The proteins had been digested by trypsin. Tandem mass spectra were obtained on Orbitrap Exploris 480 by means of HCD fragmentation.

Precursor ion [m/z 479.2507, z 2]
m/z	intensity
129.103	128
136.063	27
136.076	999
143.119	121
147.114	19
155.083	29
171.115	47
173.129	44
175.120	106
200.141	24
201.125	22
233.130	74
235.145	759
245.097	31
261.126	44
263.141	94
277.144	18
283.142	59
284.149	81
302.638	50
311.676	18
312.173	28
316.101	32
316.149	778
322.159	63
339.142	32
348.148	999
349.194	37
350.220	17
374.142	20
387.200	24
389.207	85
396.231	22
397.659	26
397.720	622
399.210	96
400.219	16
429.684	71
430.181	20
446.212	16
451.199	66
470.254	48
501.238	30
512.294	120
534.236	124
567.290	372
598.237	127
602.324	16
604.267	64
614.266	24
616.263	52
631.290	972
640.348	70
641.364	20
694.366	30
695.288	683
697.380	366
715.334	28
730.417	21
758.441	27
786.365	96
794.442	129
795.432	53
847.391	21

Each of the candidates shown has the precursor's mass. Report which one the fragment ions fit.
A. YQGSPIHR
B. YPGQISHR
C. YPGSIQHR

B, namely YPGQISHR. A count of matched b and y ions gives 4 for A, 10 for B and 8 for C.

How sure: firm, 99%
Annotation: 136.08 immonium Y; 175.12 y1; 233.13 a2; 261.13 b2; 283.14 int PGQ; 311.68 y5-H2O^2+; 312.17 y2; 349.19 y6^2+; 389.21 y7-NH3^2+; 397.72 y7^2+; 399.21 y3; 446.21 b4; 470.25 p-H2O^2+; 512.29 y4; 640.35 y5; 697.38 y6; 794.44 y7